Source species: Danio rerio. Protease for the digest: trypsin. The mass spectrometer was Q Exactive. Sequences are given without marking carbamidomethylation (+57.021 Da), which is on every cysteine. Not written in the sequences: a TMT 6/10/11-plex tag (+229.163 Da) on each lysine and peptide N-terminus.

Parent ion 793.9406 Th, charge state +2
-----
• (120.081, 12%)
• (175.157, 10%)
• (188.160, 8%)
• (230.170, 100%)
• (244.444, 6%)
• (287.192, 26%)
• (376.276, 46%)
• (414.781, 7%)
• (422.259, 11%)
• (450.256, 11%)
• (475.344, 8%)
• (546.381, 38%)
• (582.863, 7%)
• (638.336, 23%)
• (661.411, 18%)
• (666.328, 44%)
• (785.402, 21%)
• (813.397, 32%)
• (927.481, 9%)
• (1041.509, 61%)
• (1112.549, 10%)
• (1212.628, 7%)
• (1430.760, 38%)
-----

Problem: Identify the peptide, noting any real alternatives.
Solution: GYSEFLDAVK
Certainty: 99%
Not ruled out: none

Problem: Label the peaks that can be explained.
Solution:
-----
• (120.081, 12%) Imm-F
• (175.157, 10%) none
• (188.160, 8%) none
• (230.170, 100%) whole tag
• (244.444, 6%) none
• (287.192, 26%) b1
• (376.276, 46%) y1
• (414.781, 7%) none
• (422.259, 11%) a2
• (450.256, 11%) b2
• (475.344, 8%) y2
• (546.381, 38%) y3
• (582.863, 7%) none
• (638.336, 23%) a4
• (661.411, 18%) y4
• (666.328, 44%) b4
• (785.402, 21%) a5
• (813.397, 32%) b5
• (927.481, 9%) none
• (1041.509, 61%) b7
• (1112.549, 10%) b8
• (1212.628, 7%) none
• (1430.760, 38%) none
-----